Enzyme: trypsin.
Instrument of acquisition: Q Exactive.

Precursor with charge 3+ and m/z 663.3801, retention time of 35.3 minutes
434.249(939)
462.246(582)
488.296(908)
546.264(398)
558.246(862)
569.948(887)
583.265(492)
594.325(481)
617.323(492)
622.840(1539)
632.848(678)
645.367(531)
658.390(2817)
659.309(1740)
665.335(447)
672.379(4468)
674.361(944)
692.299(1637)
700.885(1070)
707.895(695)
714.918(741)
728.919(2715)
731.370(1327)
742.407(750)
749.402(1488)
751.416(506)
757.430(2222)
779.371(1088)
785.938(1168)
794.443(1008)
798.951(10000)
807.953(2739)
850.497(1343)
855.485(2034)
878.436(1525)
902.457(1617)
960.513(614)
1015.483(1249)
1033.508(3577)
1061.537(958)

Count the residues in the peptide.
Peptide length = 20 residues.

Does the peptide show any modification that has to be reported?
None.

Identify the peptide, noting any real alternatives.
1. FAIREGGKTVGAGVIGTILE (confident)

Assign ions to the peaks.
- 488.30: b4
- 594.33: b12^2
- 622.84: b13^2
- 672.38: b14^2
- 674.36: b6
- 728.92: b15^2
- 731.37: b7
- 742.41: y16-17^2
- 757.43: b16^2
- 798.95: b17-18^2
- 807.95: b17^2
- 855.49: b18-18^2
- 960.51: b9